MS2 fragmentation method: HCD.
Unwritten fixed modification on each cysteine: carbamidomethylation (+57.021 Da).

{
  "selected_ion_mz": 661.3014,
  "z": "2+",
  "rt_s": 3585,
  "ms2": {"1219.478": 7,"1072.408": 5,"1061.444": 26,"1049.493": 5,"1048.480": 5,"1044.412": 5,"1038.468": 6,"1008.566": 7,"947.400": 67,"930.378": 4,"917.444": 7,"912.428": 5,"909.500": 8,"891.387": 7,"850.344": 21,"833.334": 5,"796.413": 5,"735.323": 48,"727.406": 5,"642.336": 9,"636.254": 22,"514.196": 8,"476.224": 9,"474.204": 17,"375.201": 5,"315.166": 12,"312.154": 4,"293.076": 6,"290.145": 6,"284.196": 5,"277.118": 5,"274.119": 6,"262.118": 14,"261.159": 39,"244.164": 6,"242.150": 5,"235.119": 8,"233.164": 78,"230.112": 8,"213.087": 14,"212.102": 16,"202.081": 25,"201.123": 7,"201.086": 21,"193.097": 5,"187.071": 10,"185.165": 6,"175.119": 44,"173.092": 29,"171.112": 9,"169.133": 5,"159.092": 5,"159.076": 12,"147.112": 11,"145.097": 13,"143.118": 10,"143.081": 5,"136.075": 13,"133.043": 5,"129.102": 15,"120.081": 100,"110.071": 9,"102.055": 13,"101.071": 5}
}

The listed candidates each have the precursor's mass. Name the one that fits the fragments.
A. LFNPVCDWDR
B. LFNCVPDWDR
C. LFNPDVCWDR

Choose C, LFNPDVCWDR. How many b and y ions does each candidate match? 9 for A, 8 for B and 11 for C.

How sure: 99%
Fragment ions: F immonium 120.081, a2 233.164, y7 947.400, y5 735.323, y1 175.119, b2 261.159, y8 1061.444, y4 636.254, y6 850.344, y7++ 474.204, int(NP) 212.102, int(PD) 213.087, int(FN) 262.118, y3 476.224, y2 290.145, b3 375.201, C(cam) immonium 133.043, y8-NH3 1044.412, W immonium 159.092, int(PDV) 312.154, y7-NH3 930.378